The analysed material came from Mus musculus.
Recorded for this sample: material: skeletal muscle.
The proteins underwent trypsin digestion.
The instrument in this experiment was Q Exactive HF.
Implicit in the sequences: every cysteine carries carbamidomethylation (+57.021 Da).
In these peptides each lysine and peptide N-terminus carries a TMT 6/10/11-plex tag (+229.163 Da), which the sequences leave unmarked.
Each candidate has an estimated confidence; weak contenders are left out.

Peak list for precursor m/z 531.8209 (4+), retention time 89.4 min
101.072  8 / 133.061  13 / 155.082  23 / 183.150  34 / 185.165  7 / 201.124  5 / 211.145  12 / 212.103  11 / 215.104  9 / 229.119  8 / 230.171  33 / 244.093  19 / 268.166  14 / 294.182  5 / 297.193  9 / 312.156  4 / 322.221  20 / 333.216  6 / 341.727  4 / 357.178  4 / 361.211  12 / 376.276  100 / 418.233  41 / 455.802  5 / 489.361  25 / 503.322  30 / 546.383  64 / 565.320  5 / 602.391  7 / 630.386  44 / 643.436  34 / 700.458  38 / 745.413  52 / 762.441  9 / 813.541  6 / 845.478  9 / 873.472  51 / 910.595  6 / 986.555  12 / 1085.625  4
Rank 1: MGLVDQLVEPLGPGIK, probability 0.99
Calculated monoisotopic mass: 2123.2430 Da
Precursor error: +5.4 ppm
Explained intensity: 93%
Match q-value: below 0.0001
Protein: Trifunctional enzyme subunit alpha, mitochondrial (Hadha, Q8BMS1)
Protein positions: 215-230
Protein's organism: Mus musculus
Observed mass: 2123.254 Da
Order not shown by the fragments: L3-V4
Ion assignments:
101.072  8 imm(Q) / 133.061  13 ? / 155.082  23 internal GP / 183.150  34 internal PL-28 / 185.165  7 ? / 201.124  5 internal VE-28 / 211.145  12 internal PL / 212.103  11 internal GPG / 215.104  9 internal VD / 229.119  8 internal VE / 230.171  33 whole tag / 244.093  19 internal DQ / 268.166  14 internal PLG / 294.182  5 ? / 297.193  9 ? / 312.156  4 ? / 322.221  20 y4^2 / 333.216  6 a1 / 341.727  4 ? / 357.178  4 internal DQL / 361.211  12 b1 / 376.276  100 y1 / 418.233  41 b2 / 455.802  5 y7^2 / 489.361  25 y2 / 503.322  30 a3 / 546.383  64 y3 / 565.320  5 ? / 602.391  7 a4 / 630.386  44 b4 / 643.436  34 y4 / 700.458  38 y5 / 745.413  52 b5 / 762.441  9 ? / 813.541  6 y6 / 845.478  9 a6 / 873.472  51 b6 / 910.595  6 y7 / 986.555  12 b7 / 1085.625  4 b8